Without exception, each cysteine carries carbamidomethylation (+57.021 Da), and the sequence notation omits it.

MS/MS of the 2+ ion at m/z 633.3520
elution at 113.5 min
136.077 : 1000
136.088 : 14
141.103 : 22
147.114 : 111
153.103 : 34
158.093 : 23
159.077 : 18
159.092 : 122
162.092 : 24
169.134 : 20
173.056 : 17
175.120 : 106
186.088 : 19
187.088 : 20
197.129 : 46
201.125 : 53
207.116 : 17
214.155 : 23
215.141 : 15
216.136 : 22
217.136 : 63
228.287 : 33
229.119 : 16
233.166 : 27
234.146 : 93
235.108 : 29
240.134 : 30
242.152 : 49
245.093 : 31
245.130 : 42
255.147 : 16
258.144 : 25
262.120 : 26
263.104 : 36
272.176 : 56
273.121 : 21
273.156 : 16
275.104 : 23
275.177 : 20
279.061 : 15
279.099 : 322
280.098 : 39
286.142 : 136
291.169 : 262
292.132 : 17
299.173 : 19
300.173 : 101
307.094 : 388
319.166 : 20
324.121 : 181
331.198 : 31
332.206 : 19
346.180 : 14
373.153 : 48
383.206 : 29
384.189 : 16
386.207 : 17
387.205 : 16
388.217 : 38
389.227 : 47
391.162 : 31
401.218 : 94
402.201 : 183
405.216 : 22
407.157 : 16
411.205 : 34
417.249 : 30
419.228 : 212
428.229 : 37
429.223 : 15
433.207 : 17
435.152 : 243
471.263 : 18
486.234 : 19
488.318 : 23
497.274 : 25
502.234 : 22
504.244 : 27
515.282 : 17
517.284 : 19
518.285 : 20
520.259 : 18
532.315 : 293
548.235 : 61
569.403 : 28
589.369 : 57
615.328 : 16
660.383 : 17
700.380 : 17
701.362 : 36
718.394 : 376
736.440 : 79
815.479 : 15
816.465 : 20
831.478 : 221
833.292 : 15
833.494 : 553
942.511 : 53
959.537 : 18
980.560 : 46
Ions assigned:
- 175.12: y1 +R
- 488.32: y4 +TVL
- 589.37: y5 +T
- 736.44: y6 +F
- 833.49: y7 +P
- 417.25: y7++
- 980.56: y8 +F
- 173.06: b2 +GD
- 286.14: b3 +L
- 433.21: b4 +F
- 158.09: y1-NH3
- 815.48: y7-H2O
- 816.47: y7-NH3
- 258.14: a3
- 405.22: a4
ID: GDLFPFTTVLR (99%)
Monoisotopic mass: 1264.6816 Da
Precursor error: +6.2 ppm
Matched intensity: 16%
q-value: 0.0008
Order not shown by the fragments: G1-D2, T8-L10

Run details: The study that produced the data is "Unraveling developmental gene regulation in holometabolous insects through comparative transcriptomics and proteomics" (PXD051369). Taxonomy: Bombyx mori. Recorded for this sample: material: whole animal; time: egg, freshly laid (white); stage: egg. Peptides were generated by digestion with trypsin. Acquisition: HCD on Orbitrap Exploris 480.